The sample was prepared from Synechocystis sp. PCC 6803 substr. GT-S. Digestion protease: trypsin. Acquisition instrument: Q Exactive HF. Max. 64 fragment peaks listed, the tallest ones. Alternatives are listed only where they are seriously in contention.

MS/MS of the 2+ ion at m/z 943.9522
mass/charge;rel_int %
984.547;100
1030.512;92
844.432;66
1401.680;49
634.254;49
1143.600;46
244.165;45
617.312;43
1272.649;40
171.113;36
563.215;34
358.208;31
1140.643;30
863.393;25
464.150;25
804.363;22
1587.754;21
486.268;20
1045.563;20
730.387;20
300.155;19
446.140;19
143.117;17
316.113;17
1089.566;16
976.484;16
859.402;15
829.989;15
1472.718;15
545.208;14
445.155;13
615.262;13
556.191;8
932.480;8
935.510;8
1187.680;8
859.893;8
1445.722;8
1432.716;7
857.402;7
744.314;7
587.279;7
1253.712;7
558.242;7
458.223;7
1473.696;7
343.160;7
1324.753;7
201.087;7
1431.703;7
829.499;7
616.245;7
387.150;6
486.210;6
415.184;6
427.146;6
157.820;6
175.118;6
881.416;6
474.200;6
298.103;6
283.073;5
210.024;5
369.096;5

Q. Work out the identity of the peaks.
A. a2 143.117; b2 171.113; int(AE) 201.087; y2 244.165; int(AEN[+0.9840]-H2O) 298.103; b3 300.155; int(AEN[+0.9840]) 316.113; y3 358.208; int(AEN[+0.9840]A) 387.150; b4 415.184; int(EN[+0.9840]AE) 445.155; y4 486.268; b6 615.262; y5 617.312; y6 730.387; b7 744.314; y7 844.432; y8 1030.512; y9 1143.600; y10 1272.649; y11 1401.680; y12 1472.718; y13 1587.754

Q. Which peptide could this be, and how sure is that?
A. {"VAEN[+0.9840]AEELWNLMQNPK": "secure, 99%"}

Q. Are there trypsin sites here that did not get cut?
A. No.

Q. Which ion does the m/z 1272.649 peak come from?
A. For m/z 1272.649, the assignment is y10: the last 10 residues (ELWNLMQNPK), charge 1+.

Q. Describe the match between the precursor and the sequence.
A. That is an error of +1.0 ppm, since the calculated m/z is 943.9513.